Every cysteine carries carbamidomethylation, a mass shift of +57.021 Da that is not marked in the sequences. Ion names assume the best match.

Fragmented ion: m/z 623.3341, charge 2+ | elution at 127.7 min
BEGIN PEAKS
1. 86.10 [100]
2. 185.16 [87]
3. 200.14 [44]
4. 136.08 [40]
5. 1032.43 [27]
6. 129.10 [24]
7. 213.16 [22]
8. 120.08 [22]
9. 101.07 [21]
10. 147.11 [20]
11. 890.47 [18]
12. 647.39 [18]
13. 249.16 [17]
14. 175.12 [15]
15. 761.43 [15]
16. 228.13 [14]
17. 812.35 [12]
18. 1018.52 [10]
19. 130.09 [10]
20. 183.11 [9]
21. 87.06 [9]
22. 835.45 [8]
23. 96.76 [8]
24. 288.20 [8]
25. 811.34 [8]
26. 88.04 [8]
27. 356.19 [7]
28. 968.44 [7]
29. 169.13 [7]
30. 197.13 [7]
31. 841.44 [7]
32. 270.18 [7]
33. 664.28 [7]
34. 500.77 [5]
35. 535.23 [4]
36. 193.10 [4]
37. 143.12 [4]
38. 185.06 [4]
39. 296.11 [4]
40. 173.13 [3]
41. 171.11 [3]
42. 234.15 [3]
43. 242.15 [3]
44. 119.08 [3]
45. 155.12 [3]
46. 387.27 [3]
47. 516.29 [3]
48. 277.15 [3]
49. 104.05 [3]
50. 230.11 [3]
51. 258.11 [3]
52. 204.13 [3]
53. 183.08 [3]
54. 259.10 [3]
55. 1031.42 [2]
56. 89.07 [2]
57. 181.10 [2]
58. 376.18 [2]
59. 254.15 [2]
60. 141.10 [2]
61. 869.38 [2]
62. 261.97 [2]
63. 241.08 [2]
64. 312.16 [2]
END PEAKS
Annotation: y1+ +R at 175.12, y2+ +I at 288.20, y3+ +V at 387.27, y5+ +PY at 647.39, y6+ +N at 761.43, y7+ +E at 890.47, y8+ +Q at 1018.52, b2+ +NL at 228.13, b3+ +Q at 356.19, y8-H2O++ at 500.77, a1+ at 87.06, a2+ at 200.14, internal-QE-CO at 230.11, internal-LQ at 242.15, internal-QE at 258.11, Imm-L/I at 86.10, Imm-Q at 101.07, Imm-Y at 136.08
Top hit: NLQENPYVIR (very strong, 99%)
Calculated monoisotopic mass: 1244.6513 Da | Explained intensity: 46% | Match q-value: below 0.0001 | Residues the ladder does not order: N1-L2, P6-Y7
Likely co-fragmented peptide: VIGYFEGDESK (2+), giving y1+ at 147.11, b2+ at 213.16, y2+ at 234.15, b3+ at 270.18, y5+ at 535.23, y6+ at 664.28, y7+ at 811.34

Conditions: Sample source (organism): Trichoplax sp. H2. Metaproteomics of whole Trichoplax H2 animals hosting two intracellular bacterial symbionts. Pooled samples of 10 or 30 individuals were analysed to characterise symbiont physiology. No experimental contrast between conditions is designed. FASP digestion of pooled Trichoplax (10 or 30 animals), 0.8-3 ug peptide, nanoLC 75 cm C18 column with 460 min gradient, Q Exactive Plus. Sample conditions: material: whole animals. Peptides were generated by digestion with trypsin. Fragmented using HCD.